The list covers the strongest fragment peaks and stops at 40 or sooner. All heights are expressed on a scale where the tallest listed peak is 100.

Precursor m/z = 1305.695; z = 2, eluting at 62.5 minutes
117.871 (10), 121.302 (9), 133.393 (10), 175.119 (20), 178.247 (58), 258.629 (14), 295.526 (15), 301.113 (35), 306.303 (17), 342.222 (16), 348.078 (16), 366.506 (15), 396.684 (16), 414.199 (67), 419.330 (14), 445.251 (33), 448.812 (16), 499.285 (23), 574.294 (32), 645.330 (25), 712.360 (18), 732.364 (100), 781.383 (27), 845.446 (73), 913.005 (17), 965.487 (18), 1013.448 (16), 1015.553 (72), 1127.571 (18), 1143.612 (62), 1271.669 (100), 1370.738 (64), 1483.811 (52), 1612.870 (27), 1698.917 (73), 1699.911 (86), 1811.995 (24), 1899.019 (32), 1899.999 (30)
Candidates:
* [Formyl]-LSGQIGQSISQLVQQGIISAEAAQR: low
* LS[Formyl]GQIGQSISQLVQQGIISAEAAQR: very low
Positional isomers that this scan does not fully resolve.
Peak labels, taking the likeliest candidate: 732.36 y7; 1271.67 y12; 1699.91 y16 iso1; 845.45 y8; 1698.92 y16; 1015.55 y10; 414.20 b4; 1370.74 y13; 1143.61 y11; 1483.81 y14; 445.25 y4; 574.29 y5; 1899.02 y18; 781.38 b8-H2O; 645.33 y6; 1812.00 y17; 175.12 y1; 1127.57 b11; 712.36 b7

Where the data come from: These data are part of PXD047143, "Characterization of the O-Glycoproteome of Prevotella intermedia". Organism: Prevotella intermedia ATCC 25611 = DSM 20706. The protease here was trypsin. Acquisition was done on Orbitrap Fusion Lumos.